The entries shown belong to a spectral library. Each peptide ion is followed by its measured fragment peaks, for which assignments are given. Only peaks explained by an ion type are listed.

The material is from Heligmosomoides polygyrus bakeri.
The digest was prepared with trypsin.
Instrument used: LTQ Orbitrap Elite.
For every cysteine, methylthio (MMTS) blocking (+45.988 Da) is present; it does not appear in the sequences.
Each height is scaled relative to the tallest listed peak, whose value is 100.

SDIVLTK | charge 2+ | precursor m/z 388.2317
147.111 54 y1
203.066 57 b2
248.160 66 y2
460.312 94 y4
573.397 100 y5
Estimated confidence: 98%

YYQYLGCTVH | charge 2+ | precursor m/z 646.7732
101.070 28 imm Q
110.069 28 imm H
136.075 100 imm Y
156.076 48 y1
255.148 32 y2
299.140 89 a2
327.135 22 b2
455.192 22 b3
474.710 21 y8-18^2+
562.213 45 y5
675.295 33 y6
838.359 43 y7
949.391 24 y8-17
Estimated confidence: 99%

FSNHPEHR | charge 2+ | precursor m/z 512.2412
110.071 20 imm H
120.080 14 imm F
175.119 23 y1
207.110 8 a2
312.178 22 y2
338.170 23 y5^2+
386.680 5 y6-17^2+
395.187 12 y6^2+
430.195 7 y7-17^2+
438.707 27 y7^2+
458.215 31 a4
486.211 14 b4
503.234 28 precursor-18^2+
521.249 4 y4-17
538.274 100 y4
675.333 14 y5
712.306 5 b6
789.378 9 y6
876.409 5 y7
Estimated confidence: 99%

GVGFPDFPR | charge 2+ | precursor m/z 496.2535
120.080 23 imm F
129.101 44 a2
157.096 21 b2
175.118 3 y1
177.102 19 int(GF-28)
205.097 2 int(GF)
214.118 30 b3
255.145 5 y2-17
272.172 4 y2
316.163 36 y5^2+
333.192 20 a4
361.188 3 b4
389.698 3 y6^2+
402.213 1 y3-17
419.240 26 y3
487.249 7 precursor-18^2+
534.268 6 y4
614.295 3 y5-17
631.320 100 y5
778.390 4 y6
835.410 44 y7
Estimated confidence: 99%